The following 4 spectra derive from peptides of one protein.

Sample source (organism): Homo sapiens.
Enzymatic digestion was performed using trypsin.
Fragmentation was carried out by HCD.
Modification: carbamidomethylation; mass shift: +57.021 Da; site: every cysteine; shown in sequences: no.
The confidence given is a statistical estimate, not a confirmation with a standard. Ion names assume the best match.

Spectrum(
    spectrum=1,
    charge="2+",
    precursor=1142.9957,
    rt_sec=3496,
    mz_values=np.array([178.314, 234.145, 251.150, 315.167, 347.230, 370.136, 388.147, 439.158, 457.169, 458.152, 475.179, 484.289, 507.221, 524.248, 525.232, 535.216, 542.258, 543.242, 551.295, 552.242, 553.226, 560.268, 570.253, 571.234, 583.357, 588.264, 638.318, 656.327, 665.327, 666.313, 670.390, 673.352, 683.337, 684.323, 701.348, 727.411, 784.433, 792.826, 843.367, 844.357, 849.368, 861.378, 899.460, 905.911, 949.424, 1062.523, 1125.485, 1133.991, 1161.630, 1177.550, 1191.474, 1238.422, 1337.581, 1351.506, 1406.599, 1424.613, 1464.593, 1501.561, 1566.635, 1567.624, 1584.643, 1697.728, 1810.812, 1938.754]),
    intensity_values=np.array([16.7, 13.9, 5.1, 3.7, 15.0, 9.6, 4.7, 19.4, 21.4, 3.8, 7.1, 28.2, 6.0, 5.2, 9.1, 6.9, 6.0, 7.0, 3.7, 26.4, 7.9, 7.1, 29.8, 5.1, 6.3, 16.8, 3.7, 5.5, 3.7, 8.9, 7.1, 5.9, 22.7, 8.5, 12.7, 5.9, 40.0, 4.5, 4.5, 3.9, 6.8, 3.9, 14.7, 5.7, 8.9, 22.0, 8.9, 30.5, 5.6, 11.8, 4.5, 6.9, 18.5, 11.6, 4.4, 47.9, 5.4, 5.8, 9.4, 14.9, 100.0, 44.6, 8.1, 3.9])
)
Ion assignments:
234.145,y2
347.230,y3
484.289,y4
583.357,y5
670.390,y6
727.411,y7
784.433,y8
899.460,y9
1062.523,y10
1177.550,y11
1337.581,y12
1424.613,y13
1584.643,y14
792.826,y14²⁺
1697.728,y15
849.368,y15²⁺
1810.812,y16
905.911,y16²⁺
949.424,y17²⁺
388.147,b4
475.179,b5
588.264,b6
701.348,b7
861.378,b8
1501.561,b13
1938.754,b18
1406.599,y13-H2O
1566.635,y14-H2O
1567.624,y14-NH3
370.136,b4-H2O
457.169,b5-H2O
458.152,b5-NH3
570.253,b6-H2O
571.234,b6-NH3
683.337,b7-H2O
684.323,b7-NH3
843.367,b8-H2O
844.357,b8-NH3
560.268,a6
673.352,a7
1133.991,parent-H2O²⁺
251.150,int HI
315.167,int NSL
Proposed sequence: EGSNSLICSCDYDGGSVHISK
Estimated probability: 99%

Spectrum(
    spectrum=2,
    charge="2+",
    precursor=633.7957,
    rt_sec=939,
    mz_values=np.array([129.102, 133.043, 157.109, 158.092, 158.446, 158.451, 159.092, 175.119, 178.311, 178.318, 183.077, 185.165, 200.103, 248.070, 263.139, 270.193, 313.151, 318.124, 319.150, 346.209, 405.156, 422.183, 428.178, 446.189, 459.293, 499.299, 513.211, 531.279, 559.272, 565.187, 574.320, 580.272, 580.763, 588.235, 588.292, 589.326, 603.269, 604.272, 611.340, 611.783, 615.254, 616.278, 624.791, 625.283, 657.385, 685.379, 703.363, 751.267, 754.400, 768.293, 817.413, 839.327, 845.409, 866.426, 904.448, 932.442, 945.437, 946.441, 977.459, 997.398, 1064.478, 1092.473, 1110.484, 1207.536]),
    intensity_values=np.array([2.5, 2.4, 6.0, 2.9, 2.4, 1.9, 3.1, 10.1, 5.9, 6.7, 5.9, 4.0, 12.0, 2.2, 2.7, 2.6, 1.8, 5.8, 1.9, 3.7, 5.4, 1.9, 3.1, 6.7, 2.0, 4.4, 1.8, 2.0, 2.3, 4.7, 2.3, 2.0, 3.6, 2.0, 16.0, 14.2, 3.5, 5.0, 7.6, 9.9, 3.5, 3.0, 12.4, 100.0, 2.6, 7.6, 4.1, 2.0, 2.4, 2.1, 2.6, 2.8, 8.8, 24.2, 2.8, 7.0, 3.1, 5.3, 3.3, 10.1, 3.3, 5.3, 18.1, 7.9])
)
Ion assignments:
175.119,y1
422.183,y3
768.293,y5
839.327,y6
997.398,y8
1110.484,y9
270.193,b2
499.299,b5
685.379,b6
845.409,b7
932.442,b8
1092.473,b9
157.109,y1-H2O
158.092,y1-NH3
318.124,y2-NH3
405.156,y3-NH3
565.187,y4-NH3
751.267,y5-NH3
657.385,a6
817.413,a7
904.448,a8
1064.478,a9
624.791,parent-H2O²⁺
625.283,parent-NH3²⁺
248.070,int CS
133.043,imm. C(cam)
159.092,imm. W
Proposed sequence: RLGTAWCSCR
Estimated probability: 99%

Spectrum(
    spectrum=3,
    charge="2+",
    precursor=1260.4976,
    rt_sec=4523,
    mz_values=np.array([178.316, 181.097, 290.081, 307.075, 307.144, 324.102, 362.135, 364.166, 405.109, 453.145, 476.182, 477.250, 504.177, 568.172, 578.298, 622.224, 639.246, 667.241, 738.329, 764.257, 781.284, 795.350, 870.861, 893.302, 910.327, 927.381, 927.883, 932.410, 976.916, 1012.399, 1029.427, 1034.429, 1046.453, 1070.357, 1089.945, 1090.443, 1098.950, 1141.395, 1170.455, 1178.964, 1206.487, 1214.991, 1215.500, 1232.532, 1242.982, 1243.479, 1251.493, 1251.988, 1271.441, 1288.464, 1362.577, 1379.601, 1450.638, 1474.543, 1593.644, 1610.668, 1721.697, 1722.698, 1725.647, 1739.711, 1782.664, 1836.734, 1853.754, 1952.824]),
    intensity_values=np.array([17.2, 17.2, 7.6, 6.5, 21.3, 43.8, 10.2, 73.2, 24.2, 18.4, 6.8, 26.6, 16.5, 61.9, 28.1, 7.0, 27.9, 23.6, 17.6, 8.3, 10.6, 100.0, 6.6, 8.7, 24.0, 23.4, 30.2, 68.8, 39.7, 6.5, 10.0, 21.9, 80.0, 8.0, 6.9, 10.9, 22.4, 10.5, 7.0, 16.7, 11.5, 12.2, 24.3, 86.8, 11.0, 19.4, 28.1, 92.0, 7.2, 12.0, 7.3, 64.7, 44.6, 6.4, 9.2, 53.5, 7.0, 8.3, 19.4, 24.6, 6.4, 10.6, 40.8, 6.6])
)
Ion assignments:
307.144,y2
364.166,y3
477.250,y4
578.298,y5
738.329,y6
795.350,y7
932.410,y8
1046.453,y9
1232.532,y10
1379.601,y11
1450.638,y12
1610.668,y13
1739.711,y14
1853.754,y15
927.381,y15²⁺
1952.824,y16
976.916,y16²⁺
1034.429,y17²⁺
1098.950,y18²⁺
1178.964,y19²⁺
324.102,b2
453.145,b3
568.172,b4
667.241,b5
781.284,b6
910.327,b7
1070.357,b8
1141.395,b9
1288.464,b10
1474.543,b11
1725.647,b13
1782.664,b14
1029.427,y9-NH3
1215.500,y10-NH3
1362.577,y11-NH3
1593.644,y13-NH3
1721.697,y14-H2O
1722.698,y14-NH3
1836.734,y15-NH3
1089.945,y18-H2O²⁺
1090.443,y18-NH3²⁺
1170.455,y19-NH3²⁺
764.257,b6-NH3
893.302,b7-NH3
1271.441,b10-NH3
639.246,a5
1251.493,parent-H2O²⁺
1251.988,parent-NH3²⁺
290.081,int CE
405.109,int CED
504.177,int CEDV
927.883,y15²⁺ isotope
Proposed sequence: YCEDVNECAFWNHGCTLGCK
Estimated probability: 99%

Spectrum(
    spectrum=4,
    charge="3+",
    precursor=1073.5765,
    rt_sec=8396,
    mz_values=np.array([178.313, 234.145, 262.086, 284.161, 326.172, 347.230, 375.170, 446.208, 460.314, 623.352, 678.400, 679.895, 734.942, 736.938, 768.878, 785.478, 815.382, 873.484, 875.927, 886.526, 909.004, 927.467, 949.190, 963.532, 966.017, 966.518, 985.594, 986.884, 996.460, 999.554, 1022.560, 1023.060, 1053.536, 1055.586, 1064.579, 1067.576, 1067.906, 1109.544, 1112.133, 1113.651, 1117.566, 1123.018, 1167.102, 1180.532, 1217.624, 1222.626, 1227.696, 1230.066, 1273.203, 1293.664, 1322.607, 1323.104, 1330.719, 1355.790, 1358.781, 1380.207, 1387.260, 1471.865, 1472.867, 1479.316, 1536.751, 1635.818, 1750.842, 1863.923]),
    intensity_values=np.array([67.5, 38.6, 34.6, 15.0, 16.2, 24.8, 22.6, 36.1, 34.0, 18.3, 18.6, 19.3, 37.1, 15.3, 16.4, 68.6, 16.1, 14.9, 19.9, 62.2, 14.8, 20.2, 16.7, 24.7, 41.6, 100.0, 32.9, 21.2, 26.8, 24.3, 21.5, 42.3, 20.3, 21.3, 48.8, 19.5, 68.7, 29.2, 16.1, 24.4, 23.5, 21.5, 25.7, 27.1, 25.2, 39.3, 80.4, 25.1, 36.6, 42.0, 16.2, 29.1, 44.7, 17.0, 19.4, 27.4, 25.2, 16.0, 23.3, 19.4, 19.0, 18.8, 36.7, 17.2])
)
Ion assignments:
234.145,y2
347.230,y3
460.314,y4
785.478,y7
886.526,y8
985.594,y9
1113.651,y10
1227.696,y11
1355.790,y12
678.400,y12²⁺
734.942,y13²⁺
963.532,y18²⁺
1055.586,y20²⁺
1112.133,y21²⁺
1273.203,y24²⁺
1330.719,y25²⁺
1387.260,y26²⁺
1479.316,y28²⁺
262.086,b2
375.170,b3
446.208,b4
996.460,b9
1109.544,b10
1222.626,b11
1293.664,b12
1536.751,b15
768.878,b15²⁺
1635.818,b16
1750.842,b17
875.927,b17²⁺
1863.923,b18
1053.536,b20²⁺
1117.566,b21²⁺
1167.102,b22²⁺
1217.624,b23²⁺
1380.207,b26²⁺
1067.576,parent-H2O³⁺
1067.906,parent-NH3³⁺
326.172,int PLD
Proposed sequence: TCLALDGHQLLAGGEVDLKNQVTPLDILSK
Estimated probability: 99%

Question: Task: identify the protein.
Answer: Pro-epidermal growth factor (EGF, P01133).

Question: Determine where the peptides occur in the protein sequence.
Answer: EGSNSLICSCDYDGGSVHISK (222-242), YCEDVNECAFWNHGCTLGCK (353-372), RLGTAWCSCR (759-768), TCLALDGHQLLAGGEVDLKNQVTPLDILSK (779-808).

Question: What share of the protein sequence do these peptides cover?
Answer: Of 1207 residues, they cover 81 (7%).